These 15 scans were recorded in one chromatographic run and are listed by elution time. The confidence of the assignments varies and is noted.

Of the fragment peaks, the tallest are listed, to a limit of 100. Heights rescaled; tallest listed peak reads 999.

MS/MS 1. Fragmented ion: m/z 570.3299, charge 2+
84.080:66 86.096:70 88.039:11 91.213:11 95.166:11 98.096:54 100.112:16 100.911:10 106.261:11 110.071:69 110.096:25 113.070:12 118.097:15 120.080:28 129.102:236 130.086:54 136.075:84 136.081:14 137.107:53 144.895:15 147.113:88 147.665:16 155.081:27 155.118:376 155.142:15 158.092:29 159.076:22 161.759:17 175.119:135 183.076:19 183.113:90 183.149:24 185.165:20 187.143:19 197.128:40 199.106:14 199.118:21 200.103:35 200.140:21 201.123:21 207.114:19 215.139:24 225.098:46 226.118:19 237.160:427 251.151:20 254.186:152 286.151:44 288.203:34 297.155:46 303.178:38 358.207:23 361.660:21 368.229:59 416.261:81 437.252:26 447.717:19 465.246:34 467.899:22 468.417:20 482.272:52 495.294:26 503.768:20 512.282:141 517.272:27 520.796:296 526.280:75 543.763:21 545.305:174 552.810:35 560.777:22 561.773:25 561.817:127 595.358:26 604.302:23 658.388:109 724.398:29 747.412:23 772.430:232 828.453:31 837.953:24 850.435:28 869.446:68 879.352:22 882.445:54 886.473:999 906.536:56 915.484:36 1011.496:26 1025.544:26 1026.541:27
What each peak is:
immonium K-NH3 84.080
immonium L/I 86.096
a1 98.096
y1-NH3 158.092
y1 175.119
b2-NH3 237.160
b2 254.186
y2-NH3 286.151
y2 303.178
b3 368.229
y3 416.261
b4-NH3 465.246
b4 482.272
y4 545.305
parent-NH3^2 561.817
b5 595.358
y5 658.388
b6 724.398
y6 772.430
y7-NH3 869.446
y7 886.473
Proposed peptides:
1) [+26.0157]-VKNNIELQR - 55%

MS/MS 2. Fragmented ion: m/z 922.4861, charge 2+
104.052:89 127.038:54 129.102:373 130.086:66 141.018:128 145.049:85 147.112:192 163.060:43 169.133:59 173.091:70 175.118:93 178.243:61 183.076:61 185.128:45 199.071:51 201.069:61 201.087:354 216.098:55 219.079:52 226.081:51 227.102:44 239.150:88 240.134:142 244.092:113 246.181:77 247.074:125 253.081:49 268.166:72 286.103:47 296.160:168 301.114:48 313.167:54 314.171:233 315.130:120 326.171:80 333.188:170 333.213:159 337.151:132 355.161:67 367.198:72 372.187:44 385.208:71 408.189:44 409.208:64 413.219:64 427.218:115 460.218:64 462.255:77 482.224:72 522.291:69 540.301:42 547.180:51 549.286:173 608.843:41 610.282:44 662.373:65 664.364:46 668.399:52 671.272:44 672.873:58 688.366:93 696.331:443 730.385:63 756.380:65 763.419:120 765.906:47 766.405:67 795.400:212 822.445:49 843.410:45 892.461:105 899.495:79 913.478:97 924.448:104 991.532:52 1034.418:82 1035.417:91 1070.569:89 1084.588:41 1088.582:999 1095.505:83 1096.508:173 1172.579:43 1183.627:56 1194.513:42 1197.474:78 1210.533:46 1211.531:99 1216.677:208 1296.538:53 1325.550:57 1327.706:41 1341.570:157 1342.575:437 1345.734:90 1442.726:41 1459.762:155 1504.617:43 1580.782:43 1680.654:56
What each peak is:
y1-H2O 129.102
y1-NH3 130.086
y1 147.112
a2 173.091
b2-H2O 183.076
int(AL) 185.128
b2 201.087
int(N[+0.9840]Q-CO) 216.098
int(N[+0.9840]Q) 244.092
y2 246.181
b3-H2O 296.160
b3 314.171
int(AN[+0.9840]Q) 315.130
int(PVE) 326.171
y3 333.213
b4-H2O 367.198
int(N[+0.9840]QK) 372.187
b4 385.208
int(PVET) 427.218
y4 462.255
b5-H2O 482.224
int(PVETI) 540.301
y5 549.286
y11^2 608.843
b6-H2O 610.282
y6 662.373
y12-NH3^2 664.364
y12^2 672.873
y13^2 730.385
y7 763.419
y14^2 765.906
y14^2 iso1 766.405
y15^2 822.445
y8 892.461
parent-H2O^2 913.478
y9 991.532
y10-H2O 1070.569
y10 1088.582
y11 1216.677
y12-NH3 1327.706
y13-NH3 1442.726
y13 1459.762
b15-H2O 1580.782
Proposed peptides:
1) EALAN[+0.9840]QKPVETISESVK - 85%
2) EALANQ[+0.9840]KPVETISESVK - 15%

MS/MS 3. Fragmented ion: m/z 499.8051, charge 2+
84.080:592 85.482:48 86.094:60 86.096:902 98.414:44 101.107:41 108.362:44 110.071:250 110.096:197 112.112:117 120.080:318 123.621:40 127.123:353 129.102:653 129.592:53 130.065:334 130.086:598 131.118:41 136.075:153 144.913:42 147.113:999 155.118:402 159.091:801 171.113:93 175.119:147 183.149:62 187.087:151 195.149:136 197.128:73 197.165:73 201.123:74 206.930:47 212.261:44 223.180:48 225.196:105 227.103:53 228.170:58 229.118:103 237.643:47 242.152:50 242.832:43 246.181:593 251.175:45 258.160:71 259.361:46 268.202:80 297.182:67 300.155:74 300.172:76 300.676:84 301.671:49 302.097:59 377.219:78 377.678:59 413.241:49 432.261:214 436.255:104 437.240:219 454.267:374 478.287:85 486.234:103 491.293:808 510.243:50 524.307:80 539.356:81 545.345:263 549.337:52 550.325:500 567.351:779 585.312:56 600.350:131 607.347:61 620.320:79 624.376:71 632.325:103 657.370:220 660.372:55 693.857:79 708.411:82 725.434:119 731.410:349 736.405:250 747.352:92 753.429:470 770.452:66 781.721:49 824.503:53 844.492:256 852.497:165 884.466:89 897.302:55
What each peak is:
immonium K-NH3 84.080
immonium L/I 86.096
immonium K 101.107
a1 127.123
y1-H2O 129.102
y1-NH3 130.086
y1 147.113
b1 155.118
immonium W 159.091
int(DI-CO) 201.123
y2-H2O 228.170
int(DI) 229.118
y2 246.181
b2-NH3 251.175
b2 268.202
int(LAD) 300.155
int(IW) 300.172
b6^2 377.219
int(LADI) 413.241
y3 432.261
b4-H2O 436.255
b4-NH3 437.240
b4 454.267
int(ADIW) 486.234
parent-NH3^2 491.293
a5 539.356
y4 545.345
b5-H2O 549.337
b5-NH3 550.325
b5 567.351
y5 660.372
a6 725.434
y6 731.410
b6-NH3 736.405
b6 753.429
a7 824.503
y7 844.492
b7 852.497
Proposed peptides:
1) [+26.0157]-KLADIWVK - 90%

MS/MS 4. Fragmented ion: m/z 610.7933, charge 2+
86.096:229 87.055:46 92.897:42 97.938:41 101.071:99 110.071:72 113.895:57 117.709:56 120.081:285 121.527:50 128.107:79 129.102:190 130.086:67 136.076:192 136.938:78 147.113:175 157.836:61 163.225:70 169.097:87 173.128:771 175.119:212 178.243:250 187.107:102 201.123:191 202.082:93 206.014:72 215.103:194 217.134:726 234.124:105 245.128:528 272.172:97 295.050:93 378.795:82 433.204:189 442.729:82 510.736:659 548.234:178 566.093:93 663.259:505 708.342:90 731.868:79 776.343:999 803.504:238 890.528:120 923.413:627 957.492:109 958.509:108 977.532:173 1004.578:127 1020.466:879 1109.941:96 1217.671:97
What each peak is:
immonium L/I 86.096
immonium F 120.081
a2 173.128
y1 175.119
b2 201.123
int(PF-CO) 217.134
int(PF) 245.128
y3 433.204
y8^2 510.736
y4 548.234
y5 663.259
y6 776.343
y7 923.413
y8 1020.466
Proposed peptides:
1) TVPFIDDE[+14.0157]DR - 70%
2) TVPFIDDED[+14.0157]R - 15%
Taxon: Prevotella intermedia

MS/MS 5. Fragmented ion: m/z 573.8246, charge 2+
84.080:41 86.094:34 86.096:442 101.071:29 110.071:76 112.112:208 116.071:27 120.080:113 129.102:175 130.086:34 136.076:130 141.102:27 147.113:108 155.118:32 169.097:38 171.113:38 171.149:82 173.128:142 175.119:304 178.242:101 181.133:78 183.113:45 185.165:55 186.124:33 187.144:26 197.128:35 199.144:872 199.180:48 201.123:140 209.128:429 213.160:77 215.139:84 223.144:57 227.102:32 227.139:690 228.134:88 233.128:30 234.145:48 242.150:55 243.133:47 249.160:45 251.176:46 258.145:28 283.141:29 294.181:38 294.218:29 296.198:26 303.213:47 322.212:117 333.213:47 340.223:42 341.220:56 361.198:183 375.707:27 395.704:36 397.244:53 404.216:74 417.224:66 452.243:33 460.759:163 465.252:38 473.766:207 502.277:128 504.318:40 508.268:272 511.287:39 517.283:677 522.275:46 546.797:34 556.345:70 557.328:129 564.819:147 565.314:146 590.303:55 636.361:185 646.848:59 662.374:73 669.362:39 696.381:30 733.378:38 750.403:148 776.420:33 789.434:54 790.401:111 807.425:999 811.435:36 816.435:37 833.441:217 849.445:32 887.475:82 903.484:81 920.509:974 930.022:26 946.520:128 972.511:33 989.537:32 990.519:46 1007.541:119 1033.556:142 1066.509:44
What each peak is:
immonium K-NH3 84.080
immonium L/I 86.096
a1 112.112
immonium F 120.080
int(LG) 171.113
int(SL-CO) 173.128
y1 175.119
int(SL-H2O) 183.113
a2 199.144
int(SL) 201.123
b2-H2O 209.128
b2 227.139
int(SLG) 258.145
b3-H2O 322.212
b3 340.223
y2 361.198
y5^2 375.707
y6-NH3^2 395.704
b4 397.244
y6^2 404.216
y7-NH3^2 452.243
y7^2 460.759
y3 508.268
b5 511.287
parent-H2O^2 564.819
parent-NH3^2 565.314
y4 636.361
y5-NH3 733.378
y5 750.403
y6-NH3 790.401
y6 807.425
y7-NH3 903.484
y7 920.509
y8-H2O 989.537
y8-NH3 990.519
y8 1007.541
Proposed peptides:
1) [+26.0157]-LSLGNKFWR - 65%

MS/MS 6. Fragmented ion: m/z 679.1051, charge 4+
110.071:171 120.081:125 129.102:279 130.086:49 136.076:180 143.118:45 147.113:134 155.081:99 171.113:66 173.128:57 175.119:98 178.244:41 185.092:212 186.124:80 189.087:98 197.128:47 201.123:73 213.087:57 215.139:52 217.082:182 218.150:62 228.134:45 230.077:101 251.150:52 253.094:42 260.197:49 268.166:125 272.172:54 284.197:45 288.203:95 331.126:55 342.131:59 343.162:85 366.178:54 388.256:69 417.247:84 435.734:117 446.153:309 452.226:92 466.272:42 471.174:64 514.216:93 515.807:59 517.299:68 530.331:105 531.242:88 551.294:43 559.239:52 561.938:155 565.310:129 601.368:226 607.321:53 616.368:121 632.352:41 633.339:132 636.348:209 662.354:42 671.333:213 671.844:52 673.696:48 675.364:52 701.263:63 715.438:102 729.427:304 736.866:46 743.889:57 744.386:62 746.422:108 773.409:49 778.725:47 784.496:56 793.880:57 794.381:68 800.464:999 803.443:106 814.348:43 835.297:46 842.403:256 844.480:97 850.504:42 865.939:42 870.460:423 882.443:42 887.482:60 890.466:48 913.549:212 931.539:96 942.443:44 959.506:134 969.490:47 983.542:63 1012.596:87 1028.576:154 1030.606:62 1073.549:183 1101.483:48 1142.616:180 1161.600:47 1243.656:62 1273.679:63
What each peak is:
immonium H 110.071
immonium Y 136.076
b2 155.081
y1 175.119
b3 268.166
int(GLL) 284.197
int(PDE) 342.131
int(LHD) 366.178
y8^2 435.734
y4 452.226
b9^2 466.272
int(PDEE) 471.174
b10^2 515.807
y15^3 561.938
y5 565.310
y11^2 607.321
b6 633.339
y6 636.348
y12^2 671.844
int(PDEETE) 701.263
b7 746.422
y7 773.409
y14^2 793.880
y14^2 iso1 794.381
b8 803.443
y15^2 842.403
b16^2 865.939
y8 870.460
b9 931.539
y9 983.542
b10-H2O 1012.596
b10 1030.606
Proposed peptides:
1) [+26.0157]-AGLLHDIGKVPDEETELPHALYGGR - 80%

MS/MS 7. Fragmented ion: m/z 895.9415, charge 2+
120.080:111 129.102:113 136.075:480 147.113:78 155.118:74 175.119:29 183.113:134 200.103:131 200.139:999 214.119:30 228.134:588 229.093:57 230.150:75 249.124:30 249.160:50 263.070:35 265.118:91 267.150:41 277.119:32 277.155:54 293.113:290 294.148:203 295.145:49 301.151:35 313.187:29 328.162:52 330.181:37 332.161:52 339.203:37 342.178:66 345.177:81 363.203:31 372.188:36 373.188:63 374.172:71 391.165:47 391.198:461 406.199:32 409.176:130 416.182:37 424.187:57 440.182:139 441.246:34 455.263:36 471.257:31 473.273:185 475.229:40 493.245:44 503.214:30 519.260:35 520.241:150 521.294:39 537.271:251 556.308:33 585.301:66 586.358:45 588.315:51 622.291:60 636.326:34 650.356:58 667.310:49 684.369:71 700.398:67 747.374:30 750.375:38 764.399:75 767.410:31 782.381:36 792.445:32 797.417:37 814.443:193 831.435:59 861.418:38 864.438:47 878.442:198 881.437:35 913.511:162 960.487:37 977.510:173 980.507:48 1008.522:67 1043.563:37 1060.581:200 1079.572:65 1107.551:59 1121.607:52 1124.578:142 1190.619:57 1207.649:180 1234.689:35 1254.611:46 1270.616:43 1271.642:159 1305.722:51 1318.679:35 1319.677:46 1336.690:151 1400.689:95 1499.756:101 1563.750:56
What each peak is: no assignments
Proposed peptides: unassigned

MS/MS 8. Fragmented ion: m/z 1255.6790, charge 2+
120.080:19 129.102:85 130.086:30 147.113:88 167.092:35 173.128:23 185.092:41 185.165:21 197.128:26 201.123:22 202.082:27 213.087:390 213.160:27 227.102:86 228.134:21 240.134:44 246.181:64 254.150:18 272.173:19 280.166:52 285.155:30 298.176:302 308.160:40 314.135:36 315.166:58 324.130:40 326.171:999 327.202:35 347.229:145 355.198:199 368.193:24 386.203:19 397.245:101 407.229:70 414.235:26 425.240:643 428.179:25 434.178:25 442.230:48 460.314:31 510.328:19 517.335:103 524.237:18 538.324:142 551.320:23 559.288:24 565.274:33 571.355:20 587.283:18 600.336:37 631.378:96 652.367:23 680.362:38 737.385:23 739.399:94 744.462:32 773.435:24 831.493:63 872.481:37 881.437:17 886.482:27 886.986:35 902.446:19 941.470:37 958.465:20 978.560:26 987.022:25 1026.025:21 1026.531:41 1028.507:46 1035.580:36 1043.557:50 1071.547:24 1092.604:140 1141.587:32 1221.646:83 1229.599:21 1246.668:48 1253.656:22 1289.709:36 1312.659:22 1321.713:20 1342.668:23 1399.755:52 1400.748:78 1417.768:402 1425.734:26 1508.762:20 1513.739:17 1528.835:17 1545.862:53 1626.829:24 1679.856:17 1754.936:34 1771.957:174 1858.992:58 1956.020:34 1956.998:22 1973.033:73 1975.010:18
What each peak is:
immonium F 120.080
y1-H2O 129.102
y1-NH3 130.086
y1 147.113
int(SL-CO) 173.128
a2 185.092
int(IV-CO) 185.165
int(PV) 197.128
int(SL) 201.123
int(NS) 202.082
b2 213.087
int(IV) 213.160
int(PE) 227.102
int(IN) 228.134
y2 246.181
int(LNG) 285.155
a3 298.176
b3-H2O 308.160
int(SPE) 314.135
int(INS) 315.166
b3 326.171
int(VIN) 327.202
y3 347.229
int(PEK) 355.198
int(NGLT) 386.203
a4 397.245
b4-H2O 407.229
int(VINS) 414.235
b4 425.240
int(NSPE) 428.179
int(SPEK) 442.230
y4 460.314
a5 510.328
y5 517.335
b5 538.324
int(PEKPV) 551.320
int(PVEGGF) 587.283
y6 631.378
b6 652.367
int(PEKPVE) 680.362
b7 739.399
y7 744.462
y15^2 773.435
y8 831.493
y17^2 886.482
y17^2 iso1 886.986
y9 978.560
y19^2 987.022
b20^2 1026.025
b20^2 iso1 1026.531
y10 1035.580
y20^2 1043.557
y11 1092.604
y12 1221.646
parent-H2O^2 1246.668
b12 1289.709
y14-H2O 1399.755
b13-H2O 1400.748
y14 1417.768
y15-NH3 1528.835
y15 1545.862
b16 1679.856
y17-NH3 1754.936
y17 1771.957
y18 1858.992
y19-NH3 1956.020
y19 1973.033
Proposed peptides:
1) [+26.0157]-EGIVINSPEKPVEGGFSLNGLTVK - 90%
Taxon: Prevotella intermedia

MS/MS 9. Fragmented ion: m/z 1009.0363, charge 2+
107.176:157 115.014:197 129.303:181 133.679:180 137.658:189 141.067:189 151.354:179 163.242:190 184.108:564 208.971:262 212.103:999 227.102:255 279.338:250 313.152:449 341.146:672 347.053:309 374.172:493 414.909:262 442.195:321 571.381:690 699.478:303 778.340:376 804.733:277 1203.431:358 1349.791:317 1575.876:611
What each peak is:
b1 141.067
a2 184.108
b2 212.103
int(PE) 227.102
a3 313.152
b3 341.146
int(PEF) 374.172
b4 442.195
y5 571.381
y6 699.478
int(PEFFEQ) 778.340
y11 1349.791
y13 1575.876
Proposed peptides:
1) [+26.0157]-NAETPEFFEQVKPLLTK - 35%

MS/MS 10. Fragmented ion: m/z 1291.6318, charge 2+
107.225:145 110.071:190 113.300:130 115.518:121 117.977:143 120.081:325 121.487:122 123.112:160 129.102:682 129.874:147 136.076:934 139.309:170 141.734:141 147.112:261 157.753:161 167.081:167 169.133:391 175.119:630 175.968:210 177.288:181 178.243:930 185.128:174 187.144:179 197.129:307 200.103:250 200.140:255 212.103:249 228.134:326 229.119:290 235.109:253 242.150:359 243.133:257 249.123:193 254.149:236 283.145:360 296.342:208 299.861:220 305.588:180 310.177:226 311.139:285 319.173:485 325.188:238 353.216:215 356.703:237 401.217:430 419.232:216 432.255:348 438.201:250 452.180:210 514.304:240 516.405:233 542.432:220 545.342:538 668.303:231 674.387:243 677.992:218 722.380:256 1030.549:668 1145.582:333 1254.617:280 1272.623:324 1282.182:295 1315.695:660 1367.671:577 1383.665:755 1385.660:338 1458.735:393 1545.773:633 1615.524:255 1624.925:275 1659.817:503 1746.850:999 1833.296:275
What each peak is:
immonium Y 136.076
y1 175.119
y3 319.173
y4 432.255
b4 452.180
y5 545.342
y6 674.387
y9 1030.549
y10 1145.582
y12 1315.695
y13 1458.735
y14 1545.773
y15 1659.817
y16 1746.850
Proposed peptides:
1) YSSNLGTISNSE[+14.0157]GLDNE[+14.0157]VEILGSR - 85%
2) YSSNLGTISNSE[+14.0157]GLDNEVE[+14.0157]ILGSR - 5%

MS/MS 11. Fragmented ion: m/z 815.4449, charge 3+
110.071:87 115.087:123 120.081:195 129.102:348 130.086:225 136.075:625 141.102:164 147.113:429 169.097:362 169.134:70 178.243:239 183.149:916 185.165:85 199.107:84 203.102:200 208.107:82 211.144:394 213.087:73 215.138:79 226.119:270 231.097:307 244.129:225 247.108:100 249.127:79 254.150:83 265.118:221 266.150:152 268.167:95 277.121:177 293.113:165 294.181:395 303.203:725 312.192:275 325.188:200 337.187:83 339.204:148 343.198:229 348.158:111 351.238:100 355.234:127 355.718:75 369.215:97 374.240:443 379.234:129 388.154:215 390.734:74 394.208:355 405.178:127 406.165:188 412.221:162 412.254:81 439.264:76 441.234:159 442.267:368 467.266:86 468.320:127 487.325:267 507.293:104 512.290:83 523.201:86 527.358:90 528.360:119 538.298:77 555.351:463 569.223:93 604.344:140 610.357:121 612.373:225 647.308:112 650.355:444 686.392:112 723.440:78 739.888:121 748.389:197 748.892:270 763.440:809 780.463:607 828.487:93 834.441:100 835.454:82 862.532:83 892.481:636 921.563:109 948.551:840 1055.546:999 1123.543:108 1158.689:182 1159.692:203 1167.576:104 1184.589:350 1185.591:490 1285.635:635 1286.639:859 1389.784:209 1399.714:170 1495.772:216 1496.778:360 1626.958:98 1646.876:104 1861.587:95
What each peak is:
y1-H2O 129.102
y1-NH3 130.086
immonium Y 136.075
y1 147.113
b2-H2O 226.119
b2 244.129
int(PAP) 266.150
int(IGP) 268.167
int(PIT-H2O) 294.181
int(PIT) 312.192
b3-H2O 325.188
int(PAPA) 337.187
int(IGPA) 339.204
b3 343.198
int(IAGI) 355.234
int(PAPI) 379.234
b8^2 390.734
b9^2 439.264
int(PITE) 441.234
b4 442.267
int(TEYE) 523.201
a5 527.358
a5 iso1 528.360
b5 555.351
b6 612.373
b8-NH3 763.440
b8 780.463
b10 948.551
b12 1158.689
b12 iso1 1159.692
Proposed peptides:
1) DKVVIGPAPAPITEYELM[+15.9949]IAGIK isolated at M+3 - 90%

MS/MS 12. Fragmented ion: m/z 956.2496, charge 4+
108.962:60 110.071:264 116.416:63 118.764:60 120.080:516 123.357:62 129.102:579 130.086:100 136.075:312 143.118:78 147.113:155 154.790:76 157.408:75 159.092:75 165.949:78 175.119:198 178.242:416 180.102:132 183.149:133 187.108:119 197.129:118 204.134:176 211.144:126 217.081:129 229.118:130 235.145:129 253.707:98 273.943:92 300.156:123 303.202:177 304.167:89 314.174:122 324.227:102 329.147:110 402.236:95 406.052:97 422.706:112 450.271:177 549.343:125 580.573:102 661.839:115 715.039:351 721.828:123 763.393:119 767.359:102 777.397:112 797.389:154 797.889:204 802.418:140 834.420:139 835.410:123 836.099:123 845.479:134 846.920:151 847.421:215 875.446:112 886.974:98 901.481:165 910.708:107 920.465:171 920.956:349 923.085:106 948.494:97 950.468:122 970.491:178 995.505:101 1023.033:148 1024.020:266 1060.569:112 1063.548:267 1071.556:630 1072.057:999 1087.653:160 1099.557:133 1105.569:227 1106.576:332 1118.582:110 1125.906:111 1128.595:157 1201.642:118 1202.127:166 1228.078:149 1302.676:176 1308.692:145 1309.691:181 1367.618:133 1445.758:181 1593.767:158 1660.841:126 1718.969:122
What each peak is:
immonium H 110.071
immonium F 120.080
y1-H2O 129.102
y1-NH3 130.086
immonium Y 136.075
y1 147.113
y2-NH3 187.108
y2 204.134
b5-H2O^2 229.118
int(GIE) 300.156
y3 303.202
int(VFG) 304.167
int(VDV) 314.174
y4 450.271
y5 549.343
b8 802.418
y15^2 886.974
b9 901.481
y18^2 1023.033
y19^2 1071.556
b21-H2O^2 1072.057
b11 1105.569
b11 iso1 1106.576
y21^2 1201.642
y11 1308.692
y11 iso1 1309.691
y12 1445.758
Proposed peptides:
1) TKGGMIVDVFGIEAFLPGSQIDVHPIRDYDVFVGK isolated at M+2 - 90%

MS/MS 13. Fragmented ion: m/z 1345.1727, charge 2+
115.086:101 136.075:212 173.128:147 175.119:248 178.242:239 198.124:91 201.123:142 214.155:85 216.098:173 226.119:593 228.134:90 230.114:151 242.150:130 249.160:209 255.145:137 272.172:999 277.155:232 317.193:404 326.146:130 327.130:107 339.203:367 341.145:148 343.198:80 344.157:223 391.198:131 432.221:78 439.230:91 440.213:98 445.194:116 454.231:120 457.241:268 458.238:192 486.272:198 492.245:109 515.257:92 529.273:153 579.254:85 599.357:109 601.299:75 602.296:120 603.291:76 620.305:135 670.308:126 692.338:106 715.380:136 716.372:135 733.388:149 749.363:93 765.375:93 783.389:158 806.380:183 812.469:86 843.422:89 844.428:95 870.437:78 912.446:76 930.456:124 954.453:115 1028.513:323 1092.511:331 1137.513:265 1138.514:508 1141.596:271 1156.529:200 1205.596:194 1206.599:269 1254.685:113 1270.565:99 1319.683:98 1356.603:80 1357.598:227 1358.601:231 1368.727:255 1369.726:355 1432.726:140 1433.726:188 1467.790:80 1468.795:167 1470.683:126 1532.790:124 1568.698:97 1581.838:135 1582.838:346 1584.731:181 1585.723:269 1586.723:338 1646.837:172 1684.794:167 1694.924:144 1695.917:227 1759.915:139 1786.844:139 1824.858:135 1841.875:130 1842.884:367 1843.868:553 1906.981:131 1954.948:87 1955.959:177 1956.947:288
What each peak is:
a2 173.128
y1 175.119
b2 201.123
y3 317.193
y4 432.221
b4 445.194
y5-CH4SO 515.257
y5 579.254
b6 670.308
y6 692.338
b7-H2O 765.375
b7 783.389
y7 806.380
b8-H2O 912.446
b8 930.456
y10-CH4SO 1028.513
y10 1092.511
y11-CH4SO 1141.596
y11 1205.596
y11 iso1 1206.599
y12-CH4SO 1254.685
y13 1433.726
y14 1532.790
y15 1646.837
y16 1759.915
y17 1906.981
Proposed peptides:
1) SIEDPQLFLNVN[+0.9840]ILGTQNLM[+15.9949]DAAR - 60%
2) SIEDPQLFLN[+0.9840]VNILGTQNLM[+15.9949]DAAR - 20%

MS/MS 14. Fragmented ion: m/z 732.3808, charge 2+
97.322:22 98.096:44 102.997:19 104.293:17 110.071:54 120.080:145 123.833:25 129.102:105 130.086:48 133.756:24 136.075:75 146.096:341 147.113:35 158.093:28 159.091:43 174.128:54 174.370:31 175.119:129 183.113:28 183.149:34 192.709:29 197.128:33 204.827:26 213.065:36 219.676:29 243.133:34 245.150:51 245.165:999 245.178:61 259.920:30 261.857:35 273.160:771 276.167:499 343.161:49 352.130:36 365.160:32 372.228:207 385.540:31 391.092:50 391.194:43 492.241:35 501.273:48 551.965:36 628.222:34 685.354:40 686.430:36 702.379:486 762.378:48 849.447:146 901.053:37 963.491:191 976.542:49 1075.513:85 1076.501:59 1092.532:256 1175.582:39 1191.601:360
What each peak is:
a1 98.096
immonium F 120.080
y1-NH3 158.093
y1 175.119
a2 245.165
b2 273.160
y2 276.167
int(VEN) 343.161
b3 372.228
y3 391.194
y4 492.241
b4 501.273
y6-NH3 685.354
y6 702.379
b6 762.378
y7 849.447
y8 963.491
y9-NH3 1075.513
y9 1092.532
y10 1191.601
Proposed peptides:
1) [+26.0157]-VFVENFPITDTR - 85%
Taxon: Prevotella intermedia

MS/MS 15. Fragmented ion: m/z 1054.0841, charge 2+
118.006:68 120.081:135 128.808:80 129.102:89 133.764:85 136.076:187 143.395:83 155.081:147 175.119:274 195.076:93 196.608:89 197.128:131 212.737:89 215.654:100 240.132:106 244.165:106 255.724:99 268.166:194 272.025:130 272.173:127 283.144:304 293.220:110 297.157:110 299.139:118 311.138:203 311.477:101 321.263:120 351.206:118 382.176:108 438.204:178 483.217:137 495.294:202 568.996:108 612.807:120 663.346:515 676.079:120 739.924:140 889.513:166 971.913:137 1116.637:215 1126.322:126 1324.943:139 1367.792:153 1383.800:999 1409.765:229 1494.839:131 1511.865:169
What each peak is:
immonium F 120.081
immonium Y 136.076
int(PG) 155.081
y1 175.119
int(PGI) 268.166
a2 283.144
b2 311.138
b3 382.176
b4 483.217
int(PGINI) 495.294
y5 663.346
y7 889.513
y9 1116.637
y12 1383.800
y13-NH3 1494.839
y13 1511.865
Proposed peptides:
1) YFATLQPGINIIIP[+15.9949]FIDR - 70%

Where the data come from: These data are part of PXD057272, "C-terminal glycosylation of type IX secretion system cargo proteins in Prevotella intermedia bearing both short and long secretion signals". Sample species: Prevotella intermedia ATCC 25611 = DSM 20706. The sample: strain: ATCC 25611; medium: brain-heart infusion and tryptic soy broth with hemin, vitamin K and cysteine; time: 24 h growth. Protein cleavage by trypsin. The peptides were measured on Orbitrap Fusion Lumos.